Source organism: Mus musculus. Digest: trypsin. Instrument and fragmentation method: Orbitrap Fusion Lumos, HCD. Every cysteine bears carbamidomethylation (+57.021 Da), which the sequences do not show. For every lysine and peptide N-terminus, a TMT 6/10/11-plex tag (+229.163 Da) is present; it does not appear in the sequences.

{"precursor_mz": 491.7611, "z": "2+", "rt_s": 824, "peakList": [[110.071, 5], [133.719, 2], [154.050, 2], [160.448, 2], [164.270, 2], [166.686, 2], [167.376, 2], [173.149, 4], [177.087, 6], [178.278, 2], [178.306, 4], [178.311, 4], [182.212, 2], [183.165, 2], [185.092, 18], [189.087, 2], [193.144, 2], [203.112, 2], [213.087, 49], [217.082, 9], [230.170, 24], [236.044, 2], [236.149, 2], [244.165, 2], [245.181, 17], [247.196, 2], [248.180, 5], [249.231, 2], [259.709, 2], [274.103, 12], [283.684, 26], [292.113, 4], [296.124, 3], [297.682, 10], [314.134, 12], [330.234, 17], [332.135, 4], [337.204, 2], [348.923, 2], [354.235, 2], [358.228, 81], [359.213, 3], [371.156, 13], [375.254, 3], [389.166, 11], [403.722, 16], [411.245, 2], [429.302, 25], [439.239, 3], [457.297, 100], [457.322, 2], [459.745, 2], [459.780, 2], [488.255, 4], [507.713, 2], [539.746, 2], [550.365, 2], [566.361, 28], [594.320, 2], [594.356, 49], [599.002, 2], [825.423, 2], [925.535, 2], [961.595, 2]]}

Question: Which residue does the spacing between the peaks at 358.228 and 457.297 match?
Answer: Gap of 99.069 observed, consistent with residue mass 99.068 for valine (V).

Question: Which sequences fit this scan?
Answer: QVHPDTG, 0.90

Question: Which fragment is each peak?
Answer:
110.071: immonium H
177.087: y2
185.092: internal PD-CO
189.087: internal DT-CO
213.087: internal PD
217.082: internal DT
230.170: cleaved tag
274.103: y3-H2O
292.113: y3
296.124: internal PDT-H2O
314.134: internal PDT
330.234: a1
337.204: b4-H2O 2+
358.228: b1
371.156: y4-H2O
389.166: y4
403.722: b5 2+
429.302: a2
457.297: b2
566.361: a3
594.356: b3

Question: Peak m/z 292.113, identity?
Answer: mz=292.113; ion=y3; description=the last 3 residues (DTG), charge 1+

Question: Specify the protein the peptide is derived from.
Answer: H2B.U histone 2 (H2bu2, Q9D2U9), residues 48 to 54; it is shared, with other genes numbering 15.

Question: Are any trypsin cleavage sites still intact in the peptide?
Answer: No, none.